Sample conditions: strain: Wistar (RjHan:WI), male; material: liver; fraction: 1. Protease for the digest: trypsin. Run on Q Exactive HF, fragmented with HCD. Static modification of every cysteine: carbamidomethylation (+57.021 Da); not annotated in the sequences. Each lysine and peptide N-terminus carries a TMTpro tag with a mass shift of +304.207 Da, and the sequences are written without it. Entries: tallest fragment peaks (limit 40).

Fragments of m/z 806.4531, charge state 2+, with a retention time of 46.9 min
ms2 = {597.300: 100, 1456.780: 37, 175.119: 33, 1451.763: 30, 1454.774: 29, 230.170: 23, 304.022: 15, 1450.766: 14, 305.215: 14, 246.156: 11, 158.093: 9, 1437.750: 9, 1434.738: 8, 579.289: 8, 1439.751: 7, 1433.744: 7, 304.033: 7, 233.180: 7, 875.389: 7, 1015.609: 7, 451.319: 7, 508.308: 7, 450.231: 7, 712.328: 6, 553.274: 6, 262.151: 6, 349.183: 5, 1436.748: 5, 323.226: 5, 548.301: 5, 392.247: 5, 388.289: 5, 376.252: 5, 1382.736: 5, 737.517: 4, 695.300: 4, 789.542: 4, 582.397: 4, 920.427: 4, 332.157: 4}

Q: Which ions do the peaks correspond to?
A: {"175.119": "y1 +R", "262.151": "y2 +S", "349.183": "y3 +S", "450.231": "y4 +T", "597.300": "y5 +F", "712.328": "y6 +D", "875.389": "y7 +Y", "737.517": "b1 +K", "1015.609": "b3 +YD", "158.093": "y1-NH3", "332.157": "y3-NH3", "579.289": "y5-H2O", "695.300": "y6-NH3", "305.215": "tag ion"}

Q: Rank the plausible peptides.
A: KYDFTSSR
Confidence in the match: firm

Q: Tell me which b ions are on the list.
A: b1 and b3.